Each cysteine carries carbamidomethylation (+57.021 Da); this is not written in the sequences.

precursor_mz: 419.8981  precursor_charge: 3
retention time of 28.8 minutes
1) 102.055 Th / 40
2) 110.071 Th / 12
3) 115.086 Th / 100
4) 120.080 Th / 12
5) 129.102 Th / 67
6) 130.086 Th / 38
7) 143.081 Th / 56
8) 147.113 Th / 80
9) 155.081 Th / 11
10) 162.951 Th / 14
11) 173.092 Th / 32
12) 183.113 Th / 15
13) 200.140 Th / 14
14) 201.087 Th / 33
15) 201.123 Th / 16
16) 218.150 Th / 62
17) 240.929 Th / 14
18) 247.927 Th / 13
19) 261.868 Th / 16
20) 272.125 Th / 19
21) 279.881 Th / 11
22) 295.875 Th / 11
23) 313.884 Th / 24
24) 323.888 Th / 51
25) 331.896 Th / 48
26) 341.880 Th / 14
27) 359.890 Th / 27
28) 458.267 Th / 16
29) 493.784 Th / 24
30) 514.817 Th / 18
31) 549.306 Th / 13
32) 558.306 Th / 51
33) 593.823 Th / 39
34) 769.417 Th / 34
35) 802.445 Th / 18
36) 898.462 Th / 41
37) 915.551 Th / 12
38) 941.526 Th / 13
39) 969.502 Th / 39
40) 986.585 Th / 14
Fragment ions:
imm. E 102.055
a2 115.086
y1-H2O 129.102
y1-NH3 130.086
b2 143.081
y1 147.113
internal-AE-CO 173.092
y2-H2O 200.140
internal-AE 201.087
y2-NH3 201.123
y2 218.150
b3 272.125
y8^2 458.267
y9^2 493.784
y10-H2O^2 549.306
y10^2 558.306
y11^2 593.823
y7 802.445
Possible identities:
* AAEALVREAEAK	0.99
Modified residues: none
Chemical formula: C53H92N16O19
Calculated monoisotopic mass: 1256.6725 Da
Bond coverage: 7 of 11
Species: Homo sapiens
Order not fixed by the main ion series: V6-E10

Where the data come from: organism=Homo sapiens. Digested with trypsin. Fragmentation method: HCD.